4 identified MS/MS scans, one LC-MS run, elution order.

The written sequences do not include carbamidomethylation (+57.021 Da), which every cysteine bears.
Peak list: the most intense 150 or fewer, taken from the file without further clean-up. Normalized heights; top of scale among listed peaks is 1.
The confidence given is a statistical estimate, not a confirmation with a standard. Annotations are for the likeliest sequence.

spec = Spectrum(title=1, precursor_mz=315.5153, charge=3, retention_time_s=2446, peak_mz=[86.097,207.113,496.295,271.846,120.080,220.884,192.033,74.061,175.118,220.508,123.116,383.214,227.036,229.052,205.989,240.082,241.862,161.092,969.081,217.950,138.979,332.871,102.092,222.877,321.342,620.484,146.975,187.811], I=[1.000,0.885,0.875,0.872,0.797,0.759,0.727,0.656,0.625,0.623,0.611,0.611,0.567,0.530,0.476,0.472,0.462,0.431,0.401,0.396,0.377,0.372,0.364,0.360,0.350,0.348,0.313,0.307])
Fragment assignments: 74.06 a1, 86.10 L/I immonium, 120.08 F immonium, 161.09 a2, 175.12 y1, 383.21 y3, 496.30 y4
Candidates:
* TSFIIAHR, fairly confident
Modified residues: none; Precursor error: +0.1 ppm; Protein: ABC transporter, ATP-binding/permease protein (SP_1357, A0A0H2UQN6)

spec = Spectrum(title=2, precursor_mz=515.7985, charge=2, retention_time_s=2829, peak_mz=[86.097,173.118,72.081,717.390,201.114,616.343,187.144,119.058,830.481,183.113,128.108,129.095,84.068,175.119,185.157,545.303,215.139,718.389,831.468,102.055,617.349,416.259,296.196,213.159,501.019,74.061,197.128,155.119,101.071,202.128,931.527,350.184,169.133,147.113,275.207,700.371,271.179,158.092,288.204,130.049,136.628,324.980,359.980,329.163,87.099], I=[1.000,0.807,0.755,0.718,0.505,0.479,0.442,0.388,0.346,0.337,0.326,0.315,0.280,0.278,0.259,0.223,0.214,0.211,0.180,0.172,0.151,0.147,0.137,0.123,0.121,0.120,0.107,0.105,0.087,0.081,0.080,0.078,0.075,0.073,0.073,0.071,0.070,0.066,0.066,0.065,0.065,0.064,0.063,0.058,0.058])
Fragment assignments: 72.08 V immonium, 74.06 T immonium, 86.10 L/I immonium, 87.10 L/I immonium M+1, 101.07 Q immonium, 102.06 E immonium, 158.09 y1-NH3, 175.12 y1, 183.11 b2-H2O, 187.14 int(TL-CO), 197.13 int(TL-H2O), 215.14 int(TL), 271.18 y2-NH3, 288.20 y2, 296.20 b3-H2O, 416.26 y3, 545.30 y4, 616.34 y5, 617.35 y5 M+1, 700.37 y6-NH3, 717.39 y6, 718.39 y6 M+1, 830.48 y7, 931.53 y8
Candidates:
* VTLTAEQLR, confident
Modified residues: none; Precursor error: +0.6 ppm; Protein: Methionine import ATP-binding protein MetN (metN, Q97T09)

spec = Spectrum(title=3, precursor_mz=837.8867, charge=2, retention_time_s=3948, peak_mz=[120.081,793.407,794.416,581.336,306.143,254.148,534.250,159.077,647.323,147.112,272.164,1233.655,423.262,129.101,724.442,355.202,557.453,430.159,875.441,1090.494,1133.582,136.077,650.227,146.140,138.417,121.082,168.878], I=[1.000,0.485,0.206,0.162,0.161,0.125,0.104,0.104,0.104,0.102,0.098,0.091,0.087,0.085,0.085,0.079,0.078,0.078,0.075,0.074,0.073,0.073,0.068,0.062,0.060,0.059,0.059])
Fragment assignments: 120.08 F immonium, 121.08 F immonium M+1, 129.10 y1-H2O, 136.08 Y immonium, 147.11 y1, 159.08 b2, 306.14 b3, 423.26 y3, 430.16 int(DQAD), 581.34 y5, 793.41 y7, 794.42 y7 M+1, 1090.49 y10-NH3
Candidates:
* TGFFDQADPDGTYLK, fairly confident
Modified residues: none; Precursor error: +0.9 ppm; Protein: Oxidoreductase, short chain dehydrogenase/reductase family (SP_0675, A0A0H2UP37)

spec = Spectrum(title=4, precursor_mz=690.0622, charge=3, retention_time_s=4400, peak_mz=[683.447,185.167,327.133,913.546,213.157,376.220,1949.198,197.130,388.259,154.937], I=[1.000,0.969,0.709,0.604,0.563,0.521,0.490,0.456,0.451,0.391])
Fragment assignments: 185.17 a2, 197.13 int(PV), 213.16 b2, 327.13 int(PND), 376.22 b3, 388.26 y3, 683.45 y6, 913.55 y8
Candidates:
* IVYIPNDAAVVTEPVVLQK, fairly confident
Modified residues: none; Precursor error: +1.5 ppm; Protein: DNA-directed RNA polymerase subunit beta (rpoB, Q97NQ7)

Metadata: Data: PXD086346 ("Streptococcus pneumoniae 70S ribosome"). The sample comes from Streptococcus pneumoniae TIGR4. Sample details: strain: TIGR4; material: purified 70S ribosome; genotype: wild type; extract: in-gel trypsin digest, three gel slices. The proteins underwent trypsin digestion. Acquisition instrument: Q Exactive HF.